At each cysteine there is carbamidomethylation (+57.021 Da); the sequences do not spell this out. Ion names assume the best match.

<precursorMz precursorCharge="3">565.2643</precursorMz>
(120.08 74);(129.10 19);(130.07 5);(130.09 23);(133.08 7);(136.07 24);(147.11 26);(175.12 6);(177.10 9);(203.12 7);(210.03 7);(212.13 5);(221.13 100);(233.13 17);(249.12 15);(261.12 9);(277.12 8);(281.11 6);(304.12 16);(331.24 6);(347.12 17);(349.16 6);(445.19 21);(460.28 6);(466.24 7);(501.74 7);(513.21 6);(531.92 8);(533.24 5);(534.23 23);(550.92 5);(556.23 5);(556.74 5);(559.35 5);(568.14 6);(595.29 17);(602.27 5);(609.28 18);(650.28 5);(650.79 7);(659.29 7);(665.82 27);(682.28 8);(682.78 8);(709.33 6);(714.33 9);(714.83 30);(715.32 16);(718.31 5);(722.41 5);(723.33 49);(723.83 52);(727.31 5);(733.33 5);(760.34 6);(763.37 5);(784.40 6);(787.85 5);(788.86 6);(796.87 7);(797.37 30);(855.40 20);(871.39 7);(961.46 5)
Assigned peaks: no assignments
Best hit: no confident match
Neutral mass: 1692.771 Da

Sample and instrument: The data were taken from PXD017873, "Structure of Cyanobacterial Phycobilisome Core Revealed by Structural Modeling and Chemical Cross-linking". Species of origin: Synechocystis sp. PCC 6803 substr. GT-S. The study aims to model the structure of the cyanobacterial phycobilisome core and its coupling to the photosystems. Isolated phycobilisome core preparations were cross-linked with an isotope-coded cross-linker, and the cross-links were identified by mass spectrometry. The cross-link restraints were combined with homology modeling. Experimental condition: treatment: BS3 chemical cross-linking. Protease: trypsin. Instrument of acquisition: Q Exactive HF.